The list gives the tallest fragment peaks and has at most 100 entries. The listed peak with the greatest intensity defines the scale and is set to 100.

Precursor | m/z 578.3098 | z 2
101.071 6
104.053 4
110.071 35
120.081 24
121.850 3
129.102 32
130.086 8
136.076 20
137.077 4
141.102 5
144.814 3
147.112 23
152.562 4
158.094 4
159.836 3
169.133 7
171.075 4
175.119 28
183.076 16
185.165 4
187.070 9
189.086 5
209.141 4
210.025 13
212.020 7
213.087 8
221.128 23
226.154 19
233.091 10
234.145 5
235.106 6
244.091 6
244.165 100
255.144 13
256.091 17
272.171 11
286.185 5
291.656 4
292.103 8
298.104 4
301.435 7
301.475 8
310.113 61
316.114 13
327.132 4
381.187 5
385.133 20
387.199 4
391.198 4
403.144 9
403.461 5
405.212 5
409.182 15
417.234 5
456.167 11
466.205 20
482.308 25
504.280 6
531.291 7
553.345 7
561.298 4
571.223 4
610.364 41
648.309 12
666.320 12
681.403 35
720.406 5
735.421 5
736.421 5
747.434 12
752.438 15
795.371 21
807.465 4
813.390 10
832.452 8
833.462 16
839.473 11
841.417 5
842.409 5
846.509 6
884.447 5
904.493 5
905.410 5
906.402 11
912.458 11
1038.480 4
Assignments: 110.071 immonium H, 120.081 immonium F, 129.102 y1-H2O, 130.086 y1-NH3, 147.112 y1, 226.154 y2-H2O, 244.165 y2, 292.103 b3-H2O, 310.113 b3, 381.187 a4, 405.212 internal GISF, 409.182 b4, 466.205 b5, 648.309 b7-H2O, 666.320 b7, 747.434 y7, 795.371 b8-H2O, 813.390 b8, 846.509 y8, 912.458 b9
Peptide call: N(deam)GHVGISFVPK
Match confidence: high, 98%
Could also be: -
Elemental formula: C53H82N14O15 | Calculated monoisotopic mass: 1154.6084 Da | Precursor mass error: -2.9 ppm | Matched intensity: 43% | Bonds covered: 7 of 10 | Neutral mass: 1154.605 Da | Order not fixed by the main ion series: N1-H3, I6-S7

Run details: Source organism: Sus scrofa domesticus. The protease here was trypsin. MS instrument: Q Exactive HF | fragmentation: HCD.